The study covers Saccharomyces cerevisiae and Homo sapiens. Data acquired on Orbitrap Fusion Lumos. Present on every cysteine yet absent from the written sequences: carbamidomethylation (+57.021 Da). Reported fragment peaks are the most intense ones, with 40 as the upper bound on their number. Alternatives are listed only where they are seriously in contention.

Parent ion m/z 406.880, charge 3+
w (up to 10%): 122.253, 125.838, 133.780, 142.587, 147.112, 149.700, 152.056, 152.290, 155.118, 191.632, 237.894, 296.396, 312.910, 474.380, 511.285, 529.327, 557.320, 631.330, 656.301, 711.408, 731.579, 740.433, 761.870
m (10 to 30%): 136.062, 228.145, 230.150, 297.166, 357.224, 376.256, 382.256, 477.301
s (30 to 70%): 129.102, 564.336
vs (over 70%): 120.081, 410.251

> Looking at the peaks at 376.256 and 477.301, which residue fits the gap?
They sit 101.045 apart, and that matches threonine (T) (residue mass 101.048).

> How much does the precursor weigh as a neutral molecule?
Take the m/z, subtract 1.00728, multiply what remains by 3, and you get 1217.618 Da.

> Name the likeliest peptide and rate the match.
RAS[+79.9663]IFSTTKK
ID confidence: 0.99

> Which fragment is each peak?
147.112 → y_1 +K
376.256 → y_3 +TK
477.301 → y_4 +T
564.336 → y_5 +S
711.408 → y_6 +F
228.145 → b_2 +RA
129.102 → y_1-H2O
230.150 → y_4-H2O++
297.166 → b_3-H3PO4
410.251 → b_4-H3PO4
557.320 → b_5-H3PO4
120.081 → imm(F)

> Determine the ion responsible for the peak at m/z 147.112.
m/z 147.112 is assigned as y_1, that is, the last residue (K), charge 1+.

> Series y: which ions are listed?
y1, y3, y4, y5 and y6.